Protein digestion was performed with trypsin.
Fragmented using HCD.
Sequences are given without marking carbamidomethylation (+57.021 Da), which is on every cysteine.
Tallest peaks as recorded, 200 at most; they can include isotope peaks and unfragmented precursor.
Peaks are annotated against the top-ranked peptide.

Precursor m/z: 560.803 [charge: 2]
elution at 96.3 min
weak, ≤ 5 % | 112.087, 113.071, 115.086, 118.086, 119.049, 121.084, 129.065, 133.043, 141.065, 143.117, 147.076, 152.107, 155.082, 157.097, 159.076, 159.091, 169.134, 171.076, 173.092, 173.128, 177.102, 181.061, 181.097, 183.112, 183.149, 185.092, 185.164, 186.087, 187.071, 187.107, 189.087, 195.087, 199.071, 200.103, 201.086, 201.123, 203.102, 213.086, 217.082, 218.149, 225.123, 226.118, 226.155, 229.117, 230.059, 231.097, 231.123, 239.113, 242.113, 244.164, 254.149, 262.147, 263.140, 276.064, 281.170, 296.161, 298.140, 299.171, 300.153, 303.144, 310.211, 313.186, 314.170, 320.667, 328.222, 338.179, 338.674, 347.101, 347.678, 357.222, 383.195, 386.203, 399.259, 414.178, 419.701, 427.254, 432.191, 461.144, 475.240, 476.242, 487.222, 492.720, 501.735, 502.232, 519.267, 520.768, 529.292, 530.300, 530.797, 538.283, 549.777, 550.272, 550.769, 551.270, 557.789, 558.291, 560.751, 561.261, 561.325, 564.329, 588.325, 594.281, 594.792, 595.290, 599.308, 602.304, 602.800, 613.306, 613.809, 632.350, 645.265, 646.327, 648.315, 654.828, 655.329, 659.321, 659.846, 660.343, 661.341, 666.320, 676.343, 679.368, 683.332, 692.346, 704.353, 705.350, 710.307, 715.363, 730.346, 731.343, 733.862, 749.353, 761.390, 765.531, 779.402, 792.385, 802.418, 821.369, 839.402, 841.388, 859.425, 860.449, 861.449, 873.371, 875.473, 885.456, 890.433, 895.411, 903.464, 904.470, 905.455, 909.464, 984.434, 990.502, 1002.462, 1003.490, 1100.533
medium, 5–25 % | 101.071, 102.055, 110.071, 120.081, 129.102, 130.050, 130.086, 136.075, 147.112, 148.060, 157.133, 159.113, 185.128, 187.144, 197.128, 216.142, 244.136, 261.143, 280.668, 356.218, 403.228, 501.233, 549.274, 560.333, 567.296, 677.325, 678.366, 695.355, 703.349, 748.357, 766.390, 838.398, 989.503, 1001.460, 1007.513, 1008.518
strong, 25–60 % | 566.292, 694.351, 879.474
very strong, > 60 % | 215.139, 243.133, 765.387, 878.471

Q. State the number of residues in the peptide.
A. Length: 9 residues.

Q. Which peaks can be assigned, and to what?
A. 118.086 -> y1, 403.228 -> y3, 566.292 -> y4, 694.351 -> y5, 347.678 -> y5 2+, 765.387 -> y6, 383.195 -> y6 2+, 878.471 -> y7, 1007.513 -> y8, 243.133 -> b2, 356.218 -> b3, 427.254 -> b4, 229.117 -> y2-H2O, 386.203 -> y3-NH3, 676.343 -> y5-H2O, 677.325 -> y5-NH3, 338.674 -> y5-H2O 2+, 748.357 -> y6-NH3, 861.449 -> y7-NH3, 989.503 -> y8-H2O, 225.123 -> b2-H2O, 538.283 -> b5-NH3, 215.139 -> a2, 328.222 -> a3, 399.259 -> a4, 157.133 -> int(LA-CO), 185.128 -> int(LA), 200.103 -> int(AQ), 296.161 -> int(ELA-H2O), 313.186 -> int(LAQ), 314.170 -> int(ELA), 519.267 -> int(AQYR), 101.071 -> Q immonium, 102.055 -> E immonium, 112.087 -> R-NH3 immonium, 136.075 -> Y immonium, 216.142 -> a2 isotope, 244.136 -> b2 isotope, 357.222 -> b3 isotope, 567.296 -> y4 isotope, 695.355 -> y5 isotope, 749.353 -> y6-NH3 isotope, 766.390 -> y6 isotope, 879.474 -> y7 isotope, 990.502 -> y8-H2O isotope, 1008.518 -> y8 isotope

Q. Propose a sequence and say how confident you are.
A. {"LELAQYREV": "very high, 99%"}